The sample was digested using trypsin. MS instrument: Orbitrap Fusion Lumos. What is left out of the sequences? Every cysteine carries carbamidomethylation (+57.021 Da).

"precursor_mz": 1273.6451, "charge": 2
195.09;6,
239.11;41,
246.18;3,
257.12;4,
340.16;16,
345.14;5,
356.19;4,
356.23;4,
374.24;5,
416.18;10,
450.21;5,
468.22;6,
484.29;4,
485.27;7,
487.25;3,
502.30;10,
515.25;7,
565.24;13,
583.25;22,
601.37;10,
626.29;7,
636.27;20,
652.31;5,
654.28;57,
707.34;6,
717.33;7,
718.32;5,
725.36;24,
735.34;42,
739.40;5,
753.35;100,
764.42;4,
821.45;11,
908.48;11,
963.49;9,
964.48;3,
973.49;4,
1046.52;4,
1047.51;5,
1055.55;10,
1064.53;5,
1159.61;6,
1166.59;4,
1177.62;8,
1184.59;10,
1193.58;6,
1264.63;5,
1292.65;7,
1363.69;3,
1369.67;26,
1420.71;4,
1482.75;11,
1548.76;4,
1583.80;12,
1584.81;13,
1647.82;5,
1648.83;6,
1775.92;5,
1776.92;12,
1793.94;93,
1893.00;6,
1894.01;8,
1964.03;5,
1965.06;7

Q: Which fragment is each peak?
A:
mz,ion
239.11,b2
246.18,y2
257.12,int. QQ
340.16,b3
345.14,int. TQD
356.19,int. VQQ
374.24,y3
416.18,int. TQDA
450.21,b4-H2O
468.22,b4
484.29,y4-H2O
485.27,y4-NH3
502.30,y4
565.24,b5-H2O
583.25,b5
601.37,y5
626.29,a6
636.27,b6-H2O
654.28,b6
725.36,a7
735.34,b7-H2O
753.35,b7
764.42,y6
821.45,y7
908.48,y8
963.49,b9
1046.52,b10-H2O
1047.51,b10-NH3
1055.55,y9
1064.53,b10
1159.61,b11-H2O
1166.59,y10-H2O
1177.62,b11
1184.59,y10
1264.63,prec-H2O²⁺
1369.67,y12
1482.75,y13
1583.80,y14
1584.81,y14 13C
1775.92,y16-H2O
1776.92,y16-NH3
1793.94,y16
1893.00,y17
1894.01,y17 13C
1964.03,y18

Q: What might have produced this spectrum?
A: THTQDAVPLTLGQEFSGYVQQVK (secure, 99%)

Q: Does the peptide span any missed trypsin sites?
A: No.